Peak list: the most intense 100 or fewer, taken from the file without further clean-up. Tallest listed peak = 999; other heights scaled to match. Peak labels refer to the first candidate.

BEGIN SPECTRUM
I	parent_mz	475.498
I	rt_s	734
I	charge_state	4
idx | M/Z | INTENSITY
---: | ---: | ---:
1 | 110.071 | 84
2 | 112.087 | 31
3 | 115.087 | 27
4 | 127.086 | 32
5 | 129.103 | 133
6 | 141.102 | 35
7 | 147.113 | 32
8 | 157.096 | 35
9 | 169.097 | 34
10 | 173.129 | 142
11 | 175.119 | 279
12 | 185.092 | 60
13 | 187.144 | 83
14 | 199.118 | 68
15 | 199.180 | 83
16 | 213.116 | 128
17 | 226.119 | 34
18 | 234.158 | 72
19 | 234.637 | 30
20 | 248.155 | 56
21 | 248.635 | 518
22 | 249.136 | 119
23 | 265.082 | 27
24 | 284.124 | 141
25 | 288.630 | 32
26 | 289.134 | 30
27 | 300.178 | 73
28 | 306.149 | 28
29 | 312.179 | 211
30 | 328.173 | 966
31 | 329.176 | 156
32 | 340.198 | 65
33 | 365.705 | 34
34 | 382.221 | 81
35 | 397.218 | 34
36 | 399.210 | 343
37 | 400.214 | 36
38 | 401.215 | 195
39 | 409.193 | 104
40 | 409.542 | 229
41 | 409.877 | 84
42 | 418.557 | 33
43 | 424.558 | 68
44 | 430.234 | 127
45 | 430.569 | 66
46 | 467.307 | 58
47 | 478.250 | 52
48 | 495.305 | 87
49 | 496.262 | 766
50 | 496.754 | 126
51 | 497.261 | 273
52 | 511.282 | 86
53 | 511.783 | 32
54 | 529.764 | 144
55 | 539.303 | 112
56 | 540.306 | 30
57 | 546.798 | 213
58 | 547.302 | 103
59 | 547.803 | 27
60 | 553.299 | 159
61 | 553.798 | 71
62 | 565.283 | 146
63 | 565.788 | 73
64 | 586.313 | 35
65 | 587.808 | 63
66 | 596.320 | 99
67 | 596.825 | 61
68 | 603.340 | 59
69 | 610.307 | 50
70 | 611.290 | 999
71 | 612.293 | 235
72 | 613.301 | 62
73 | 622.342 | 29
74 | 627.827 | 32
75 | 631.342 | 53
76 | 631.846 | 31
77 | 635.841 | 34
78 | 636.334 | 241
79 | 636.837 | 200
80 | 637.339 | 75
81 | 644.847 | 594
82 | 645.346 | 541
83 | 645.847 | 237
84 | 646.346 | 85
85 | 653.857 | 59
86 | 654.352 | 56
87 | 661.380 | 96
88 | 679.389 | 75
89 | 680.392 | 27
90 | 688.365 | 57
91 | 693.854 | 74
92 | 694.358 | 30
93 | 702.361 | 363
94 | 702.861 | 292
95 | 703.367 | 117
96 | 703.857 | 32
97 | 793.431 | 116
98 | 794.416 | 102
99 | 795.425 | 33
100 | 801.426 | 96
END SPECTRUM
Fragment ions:
- y1 +R, 175.119
- y2 +H, 312.179
- y3 +S, 399.210
- y5 +NP, 610.307
- y10++, 596.320
- y11++ +P, 644.847
- y11+++, 430.234
- b2 +[Carbamidomethyl]-RN, 328.173
- b3++ +P, 213.116
- b4 +A, 496.262
- b4++, 248.635
- b5 +D, 611.290
- b5++, 306.149
- b8++ +PQR, 496.754
- b9++ +I, 553.299
- b12++ +PSN, 702.361
- y10-NH3++, 587.808
- y11-H2O++, 635.841
- b4-H2O, 478.250
- b11-H2O++, 636.334
- b12-NH3++, 693.854
- a2, 300.178
- internal PA-CO, 141.102
- internal PS-CO, 157.096
- internal PA, 169.097
- internal PS, 185.092
- internal PQ, 226.119
- internal PAD, 284.124
- internal PQR, 382.221
- internal PQRI, 495.305
- internal PQRIPS, 679.389
- immonium H, 110.071
- immonium R-NH3, 112.087
- b4++ isotope, 249.136
- b2 isotope, 329.176
- y3 isotope, 400.214
- y11+++ isotope, 430.569
- b4 isotope, 497.261
- b9++ isotope, 553.798
- y10++ isotope, 596.825
- b5 isotope, 612.293
- b5 2nd isotope, 613.301
- b11-H2O++ isotope, 636.837
- b11-H2O++ 2nd isotope, 637.339
- y11++ isotope, 645.346
- y11++ 2nd isotope, 645.847
- y11++ 3rd isotope, 646.346
- internal PQRIPS isotope, 680.392
- b12-NH3++ isotope, 694.358
- b12++ isotope, 702.861
- b12++ 2nd isotope, 703.367
Assignment: [Carbamidomethyl]-RNPADPQRIPSNPSHR
Est. probability: 70%
Next best: none

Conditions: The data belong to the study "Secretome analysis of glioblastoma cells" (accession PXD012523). The specimen is from Homo sapiens. Sample conditions: strain: LN308 glioblastoma cell line; material: conditioned medium (secretome); medium: serum-free DMEM; extract: ethanol-precipitated proteins, tryptic digest. The proteins underwent trypsin digestion. The mass spectrometer used was Q Exactive, with HCD as the fragmentation method.